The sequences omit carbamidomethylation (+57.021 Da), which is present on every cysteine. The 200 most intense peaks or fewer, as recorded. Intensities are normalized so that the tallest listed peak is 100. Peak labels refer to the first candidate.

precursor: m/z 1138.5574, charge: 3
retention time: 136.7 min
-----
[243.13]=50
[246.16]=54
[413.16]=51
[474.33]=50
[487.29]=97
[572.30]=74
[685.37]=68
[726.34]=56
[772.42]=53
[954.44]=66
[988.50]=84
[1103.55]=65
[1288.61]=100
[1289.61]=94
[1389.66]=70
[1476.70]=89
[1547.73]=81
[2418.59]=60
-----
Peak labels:
ion	m/z
b2	243.13
y2	246.16
y4	487.29
b5	572.30
b6	685.37
y7	772.42
y9	988.50
y10	1103.55
y12	1288.61
y12 isotope	1289.61
y13	1389.66
y14	1476.70
y15	1547.73
Best hit: IESELIDLDPEDAAELLASTGQDESGLDQLAR, 0.90
PTMs: none
Molecular formula: C143H233N37O59
Calculated mass: 3412.6369 Da
Precursor error: +3.9 ppm
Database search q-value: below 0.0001
Measured neutral mass: 3412.650 Da
Order not shown by the fragments: I1-E2, S3-L5, D7-L17, G21-Q22, E24-S25, G26-D28, Q29-L30, A31-R32

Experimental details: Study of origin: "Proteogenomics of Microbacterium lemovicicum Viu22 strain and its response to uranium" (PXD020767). The sample material stems from Microbacterium sp. LEw-1055. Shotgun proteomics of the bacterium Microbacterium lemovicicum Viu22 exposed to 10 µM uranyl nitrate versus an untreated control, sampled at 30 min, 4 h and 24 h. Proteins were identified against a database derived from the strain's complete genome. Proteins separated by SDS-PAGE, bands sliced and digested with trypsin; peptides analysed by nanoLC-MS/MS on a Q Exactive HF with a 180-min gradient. Experimental condition: strain: Viu22. The digestion used trypsin. Acquisition was done on Q Exactive HF.